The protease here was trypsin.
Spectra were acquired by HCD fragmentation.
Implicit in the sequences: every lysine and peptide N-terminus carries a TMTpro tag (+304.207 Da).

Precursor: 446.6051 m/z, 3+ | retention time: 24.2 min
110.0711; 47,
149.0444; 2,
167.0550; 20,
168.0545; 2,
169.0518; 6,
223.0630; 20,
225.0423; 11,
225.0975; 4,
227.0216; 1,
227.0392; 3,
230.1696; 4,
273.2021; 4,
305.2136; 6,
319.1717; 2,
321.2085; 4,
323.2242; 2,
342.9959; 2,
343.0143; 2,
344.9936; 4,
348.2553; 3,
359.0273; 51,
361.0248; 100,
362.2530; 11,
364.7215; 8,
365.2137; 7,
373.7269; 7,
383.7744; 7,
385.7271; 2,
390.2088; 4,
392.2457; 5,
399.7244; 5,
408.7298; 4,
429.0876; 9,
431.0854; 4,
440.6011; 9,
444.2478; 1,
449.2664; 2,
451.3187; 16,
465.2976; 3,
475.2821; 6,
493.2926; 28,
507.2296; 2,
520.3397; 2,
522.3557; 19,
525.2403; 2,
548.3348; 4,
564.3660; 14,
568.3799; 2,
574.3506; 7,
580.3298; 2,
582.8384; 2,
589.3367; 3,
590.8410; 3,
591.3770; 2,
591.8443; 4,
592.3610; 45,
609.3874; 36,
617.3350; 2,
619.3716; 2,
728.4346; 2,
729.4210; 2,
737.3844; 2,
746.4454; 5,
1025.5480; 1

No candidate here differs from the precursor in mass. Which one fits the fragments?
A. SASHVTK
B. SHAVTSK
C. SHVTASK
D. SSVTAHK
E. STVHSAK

STVHSAK (E).

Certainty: 99%
Fragment ions:
* 110.0711 = H immonium
* 225.0975 = int HS
* 305.2136 = intact tag
* 364.7215 = y(4)-H2O²⁺
* 365.2137 = b(4)²⁺
* 373.7269 = y(4)²⁺
* 392.2457 = b(1)
* 399.7244 = b(5)-H2O²⁺
* 408.7298 = b(5)²⁺
* 440.6011 = p-H2O³⁺
* 444.2478 = b(6)²⁺
* 451.3187 = y(1)
* 465.2976 = a(2)
* 475.2821 = b(2)-H2O
* 493.2926 = b(2)
* 522.3557 = y(2)
* 564.3660 = a(3)
* 574.3506 = b(3)-H2O
* 591.3770 = y(3)-H2O
* 592.3610 = b(3)
* 609.3874 = y(3)
* 728.4346 = y(4)-H2O
* 729.4210 = b(4)
* 746.4454 = y(4)